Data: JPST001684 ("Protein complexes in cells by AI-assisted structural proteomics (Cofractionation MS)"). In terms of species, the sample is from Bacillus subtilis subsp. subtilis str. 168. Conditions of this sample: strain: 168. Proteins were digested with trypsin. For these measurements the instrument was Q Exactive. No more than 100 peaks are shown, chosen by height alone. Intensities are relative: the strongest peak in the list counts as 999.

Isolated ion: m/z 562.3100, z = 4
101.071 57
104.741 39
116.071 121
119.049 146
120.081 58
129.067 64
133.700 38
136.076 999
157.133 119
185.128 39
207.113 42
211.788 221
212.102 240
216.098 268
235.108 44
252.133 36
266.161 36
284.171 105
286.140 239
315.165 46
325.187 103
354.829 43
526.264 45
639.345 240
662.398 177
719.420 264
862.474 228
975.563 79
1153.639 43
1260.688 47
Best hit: TNVPNIYAIGDIIE[Methyl]GPPLAHK (high, 90%)
Modified residues: methylation on E14 | Calculated monoisotopic mass: 2245.2107 Da | Error: +0.1 ppm | Share of listed intensity explained: 80% | Bonds covered: 10 of 20 | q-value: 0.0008 | Protein match: Dihydrolipoyl dehydrogenase (pdhD, P21880)
Peak identities: 284.171 (y2) | 662.398 (y6) | 719.420 (y7) | 862.474 (y8) | 975.563 (y9) | 1260.688 (y12) | 216.098 (b2) | 315.165 (b3) | 526.264 (b5) | 639.345 (b6) | 266.161 (y2-18) | 157.133 (int AI-28) | 185.128 (int AI) | 207.113 (int YA-28) | 212.102 (int PN) | 235.108 (int YA) | 252.133 (int GPP) | 286.140 (int IGD) | 325.187 (int PNI) | 136.076 (imm(Y))